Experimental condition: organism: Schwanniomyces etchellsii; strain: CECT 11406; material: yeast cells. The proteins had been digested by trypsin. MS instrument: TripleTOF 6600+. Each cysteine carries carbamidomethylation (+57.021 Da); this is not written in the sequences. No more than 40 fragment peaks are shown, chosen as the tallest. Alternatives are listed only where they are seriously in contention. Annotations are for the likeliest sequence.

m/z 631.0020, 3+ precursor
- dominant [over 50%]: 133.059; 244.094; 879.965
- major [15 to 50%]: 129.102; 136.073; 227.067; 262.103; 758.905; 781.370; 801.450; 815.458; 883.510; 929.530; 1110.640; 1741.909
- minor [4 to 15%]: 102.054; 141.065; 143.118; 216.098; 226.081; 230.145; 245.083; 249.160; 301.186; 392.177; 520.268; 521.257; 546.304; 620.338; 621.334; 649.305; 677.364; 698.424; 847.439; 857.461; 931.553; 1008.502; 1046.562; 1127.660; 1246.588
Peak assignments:
102.05  imm(E)
133.06  y1
136.07  imm(Y)
244.09  y2-H2O
262.10  y2
301.19  b3
698.42  b7
758.91  b15^2+
781.37  y6
815.46  b16^2+
879.97  b17^2+
883.51  b10
1008.50  y8
1110.64  b12
1246.59  y12-H2O
1741.91  b17-NH3
Suggested sequence: TKAIVNAGGANIKDYIEN
Estimated confidence: probable
Also possible: none
Modified residues: none
Formula: C82H135N23O28
Calculated mass: 1889.9847 Da
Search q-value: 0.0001
Precursor neutral mass: 1889.984 Da
Order not fixed by the main ion series: T1-A3, I4-A7, G8-A10, N11-I12, K13-Y15